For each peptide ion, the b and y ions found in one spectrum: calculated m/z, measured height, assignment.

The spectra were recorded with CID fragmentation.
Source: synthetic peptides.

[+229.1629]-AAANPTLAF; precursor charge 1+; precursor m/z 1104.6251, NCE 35
372.244|9 = b2
443.282|16 = b3
548.308|3 = y5
557.324|65 = b4
654.377|7 = b5
755.425|33 = b6
868.509|87 = b7
939.546|100 = b8

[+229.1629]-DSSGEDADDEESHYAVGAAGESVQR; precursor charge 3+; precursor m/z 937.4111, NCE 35
303.178|3 = y2
345.197|8 = b1
373.693|1 = y7²⁺
487.257|3 = y10²⁺
489.278|14 = y4
519.261|4 = b3
522.775|3 = y11²⁺
576.283|13 = b4
604.307|3 = y12²⁺
618.321|5 = y5
672.836|6 = y13²⁺
675.342|22 = y6
705.325|6 = b5
716.352|9 = y14²⁺
746.379|20 = y7
780.874|9 = y15²⁺
802.313|29 = b13²⁺
817.416|13 = y8
820.352|18 = b6
845.395|14 = y16²⁺
874.438|75 = y9
883.845|85 = b14²⁺
891.389|10 = b7
902.908|19 = y17²⁺
919.364|100 = b15²⁺
960.422|5 = y18²⁺
968.898|34 = b16²⁺
973.506|24 = y10
995.940|8 = y19²⁺
997.408|14 = b17²⁺
1006.416|15 = b8
1032.927|23 = b18²⁺
1044.543|41 = y11
1053.454|1 = y20²⁺
1068.446|6 = b19²⁺
1096.956|8 = b20²⁺
1117.975|9 = y21²⁺
1121.443|30 = b9
1146.486|6 = y22²⁺
1161.478|11 = b21²⁺
1190.002|3 = y23²⁺
1204.994|4 = b22²⁺
1207.607|32 = y12
1233.518|8 = y24²⁺
1250.486|14 = b10
1318.557|4 = b24²⁺
1344.666|8 = y13
1379.528|8 = b11
1431.698|1 = y14
1466.560|6 = b12
1603.619|4 = b13
1689.783|1 = y16

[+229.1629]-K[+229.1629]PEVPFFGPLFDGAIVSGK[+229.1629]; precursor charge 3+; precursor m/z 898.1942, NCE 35
342.744|2 = b2²⁺
376.276|10 = y1
407.265|12 = b3²⁺
433.297|24 = y2
456.800|12 = b4²⁺
505.326|5 = b5²⁺
520.329|47 = y3
561.821|2 = y9²⁺
578.860|18 = b6²⁺
587.428|18 = b1
618.363|4 = y10²⁺
619.398|75 = y4
652.394|22 = b7²⁺
666.890|12 = y11²⁺
680.905|28 = b8²⁺
684.481|1 = b2
695.401|9 = y12²⁺
729.431|8 = b9²⁺
732.482|43 = y5
768.935|6 = y13²⁺
785.974|39 = b10²⁺
803.519|12 = y6
813.523|12 = b3
842.469|2 = y14²⁺
859.508|42 = b11²⁺
860.540|47 = y7
912.592|21 = b4
917.021|37 = b12²⁺
940.530|2 = y16²⁺
945.532|18 = b13²⁺
975.567|32 = y8
981.050|84 = b14²⁺
1037.593|100 = b15²⁺
1053.577|6 = y18²⁺
1087.127|55 = b16²⁺
1122.636|17 = y9
1130.643|28 = b17²⁺
1156.713|12 = b6
1159.153|4 = b18²⁺
1235.720|2 = y10
1303.781|13 = b7
1332.772|9 = y11
1360.803|15 = b8
1389.794|10 = y12
1536.862|2 = y13
1570.940|3 = b10
1780.984|2 = y15

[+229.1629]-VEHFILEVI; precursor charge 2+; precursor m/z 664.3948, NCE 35
371.708|4 = b4²⁺
428.250|10 = b5²⁺
484.792|13 = b6²⁺
549.313|100 = b7²⁺
595.340|3 = b3
598.847|83 = b8²⁺
742.409|3 = b4
855.493|9 = b5
968.577|4 = b6
1097.619|2 = b7

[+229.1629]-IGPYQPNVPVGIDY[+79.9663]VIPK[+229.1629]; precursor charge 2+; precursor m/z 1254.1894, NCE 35
376.276|3 = y1
400.276|2 = b2
473.328|80 = y2
586.413|10 = y3
660.392|9 = b4
685.481|3 = y4
705.386|1 = y10²⁺
788.450|57 = b5
860.468|3 = y13²⁺
885.503|1 = b6
928.511|21 = y5
999.546|19 = b7
1043.538|8 = y6
1054.555|3 = y16²⁺
1083.066|8 = y17²⁺
1098.615|100 = b8
1156.622|3 = y7
1195.667|6 = b9
1213.643|49 = y8
1294.736|20 = b10
1312.712|7 = y9
1351.757|3 = b11
1409.764|65 = y10
1464.841|9 = b12
1508.833|5 = y11
1579.868|22 = b13
1622.876|6 = y12
1719.928|33 = y13
1822.898|2 = b14
1921.966|10 = b15

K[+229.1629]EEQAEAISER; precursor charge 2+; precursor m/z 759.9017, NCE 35
288.161|1 = y5²⁺
304.162|5 = y2
352.682|2 = y6²⁺
391.194|13 = y3
408.227|4 = b5²⁺
452.230|2 = y8²⁺
472.748|8 = b6²⁺
487.308|44 = b2
504.278|13 = y4
508.267|13 = b7²⁺
516.751|1 = y9²⁺
564.809|8 = b8²⁺
575.315|100 = y5
608.325|7 = b9²⁺
616.350|38 = b3
672.846|13 = b10²⁺
704.357|18 = y6
744.409|52 = b4
775.394|13 = y7
815.446|17 = b5
903.453|33 = y8
944.489|74 = b6
1015.526|40 = b7
1032.496|35 = y9
1128.610|35 = b8
1161.538|6 = y10
1215.642|5 = b9
1344.684|42 = b10

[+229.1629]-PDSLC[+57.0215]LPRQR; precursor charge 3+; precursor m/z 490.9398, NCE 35
175.119|9 = y1
230.143|14 = y3²⁺
278.669|7 = y4²⁺
303.178|5 = y2
335.211|5 = y5²⁺
415.227|6 = y6²⁺
442.250|59 = b2
459.279|22 = y3
471.769|19 = y7²⁺
515.285|100 = y8²⁺
529.282|22 = b3
556.331|14 = y4
572.798|7 = y9²⁺
584.821|15 = b8²⁺
642.366|27 = b4
648.850|30 = b9²⁺
669.415|4 = y5
802.397|21 = b5
829.446|2 = y6
915.481|6 = b6

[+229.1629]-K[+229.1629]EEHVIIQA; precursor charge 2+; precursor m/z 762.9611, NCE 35
491.790|19 = b4²⁺
541.324|56 = b5²⁺
587.428|1 = b1
597.866|100 = b6²⁺
654.408|90 = b7²⁺
680.409|2 = y6
716.471|3 = b2
718.437|77 = b8²⁺
845.513|4 = b3
982.572|3 = b4
1081.641|4 = b5
1194.725|4 = b6
1307.809|3 = b7